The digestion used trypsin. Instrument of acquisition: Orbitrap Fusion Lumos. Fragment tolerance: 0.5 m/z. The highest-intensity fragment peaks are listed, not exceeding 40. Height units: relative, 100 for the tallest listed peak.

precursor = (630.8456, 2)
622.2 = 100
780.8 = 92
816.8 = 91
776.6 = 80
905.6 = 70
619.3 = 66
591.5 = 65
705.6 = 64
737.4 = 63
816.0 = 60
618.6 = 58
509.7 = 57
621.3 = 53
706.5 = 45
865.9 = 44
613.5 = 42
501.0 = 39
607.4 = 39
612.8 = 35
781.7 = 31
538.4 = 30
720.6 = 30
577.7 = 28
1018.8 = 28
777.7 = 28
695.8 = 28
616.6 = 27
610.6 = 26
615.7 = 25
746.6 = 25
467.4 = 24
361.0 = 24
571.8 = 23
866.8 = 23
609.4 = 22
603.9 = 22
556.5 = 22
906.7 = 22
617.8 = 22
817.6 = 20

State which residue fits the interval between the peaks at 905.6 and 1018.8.
A difference of 113.2 is observed; it matches leucine or isoleucine (L/I), residue mass 113.1.

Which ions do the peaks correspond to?
ion	m/z
y5	591.5
y6 +N	705.6
y7 +A	776.6
y8 +E	905.6
y9 +L	1018.8
b5	556.5
b4-H2O	467.4
b5-H2O	538.4
parent-H2O 2+	622.2
y7 iso1	777.7
y8 iso1	906.7

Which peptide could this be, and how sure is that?
1. ELLEANPIYAK 0.99

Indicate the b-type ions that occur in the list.
b5.

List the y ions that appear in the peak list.
y5, y6, y7, y8 and y9.

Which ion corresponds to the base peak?
m/z 622.2 represents parent-H2O 2+, namely the whole peptide after loss of water.

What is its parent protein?
glutathione transferase (SELMODRAFT_407378, D8R5E7), residues 88 to 98; number of other genes with the same peptide: 5.